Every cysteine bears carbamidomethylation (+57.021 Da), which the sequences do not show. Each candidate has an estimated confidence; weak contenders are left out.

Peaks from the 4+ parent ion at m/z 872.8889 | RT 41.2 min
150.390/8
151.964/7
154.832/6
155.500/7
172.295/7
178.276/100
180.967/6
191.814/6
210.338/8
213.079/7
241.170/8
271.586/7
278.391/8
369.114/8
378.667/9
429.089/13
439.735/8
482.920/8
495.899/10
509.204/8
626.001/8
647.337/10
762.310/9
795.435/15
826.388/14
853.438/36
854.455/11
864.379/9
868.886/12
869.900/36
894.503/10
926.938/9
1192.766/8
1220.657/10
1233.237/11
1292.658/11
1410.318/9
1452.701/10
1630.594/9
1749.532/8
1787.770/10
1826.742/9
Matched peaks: 762.310 b13++, 795.435 y6, 826.388 y13++, 869.900 y14++, 894.503 y7, 1292.658 y10
Ranking:
1. M[Oxidation]ETNIKTNEDDSENLSDDEPDWVIDTYRK (uncertain)

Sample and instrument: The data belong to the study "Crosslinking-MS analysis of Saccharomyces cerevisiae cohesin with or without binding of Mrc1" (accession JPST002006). Organism(s): Saccharomyces cerevisiae. Sample conditions: material: purified proteins (cohesin, Tof1-Csm3, Chl1); treatment: with Mrc1; extract: size exclusion chromatography crosslink enrichment; fraction: SEC fraction 7. The protease used was trypsin. For these measurements the instrument was Orbitrap Fusion Lumos.